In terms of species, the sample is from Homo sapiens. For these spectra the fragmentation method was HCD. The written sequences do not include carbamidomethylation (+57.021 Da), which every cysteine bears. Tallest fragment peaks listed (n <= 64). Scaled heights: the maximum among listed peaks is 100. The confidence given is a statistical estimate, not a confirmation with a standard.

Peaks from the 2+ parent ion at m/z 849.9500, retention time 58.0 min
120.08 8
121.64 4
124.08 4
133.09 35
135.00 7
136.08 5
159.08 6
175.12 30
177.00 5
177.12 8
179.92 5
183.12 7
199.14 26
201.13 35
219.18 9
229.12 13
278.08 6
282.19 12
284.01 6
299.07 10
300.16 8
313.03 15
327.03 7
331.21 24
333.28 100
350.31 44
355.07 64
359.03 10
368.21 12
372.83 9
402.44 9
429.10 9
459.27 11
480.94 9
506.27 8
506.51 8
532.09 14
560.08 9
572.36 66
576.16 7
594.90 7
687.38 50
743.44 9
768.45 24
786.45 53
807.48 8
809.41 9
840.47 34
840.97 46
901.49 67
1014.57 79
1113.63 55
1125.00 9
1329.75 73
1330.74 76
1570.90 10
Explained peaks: 175.12 (y1+), 331.21 (y3+), 459.27 (y4+), 572.36 (y5+), 687.38 (y6+), 786.45 (y7+), 1014.57 (y9+), 1113.63 (y10+), 768.45 (y7-H2O+)
Proposed peptide: [Acetyl]-NRICVLDVDLQGVR [almost certain]
PTMs: acetylation on the N-terminus; Elemental formula: C71H123N23O23S; Precursor mass error: -1.7 ppm; Explained intensity: 30%; Order taken from the database: N1-C4, L6-D7, G12-V13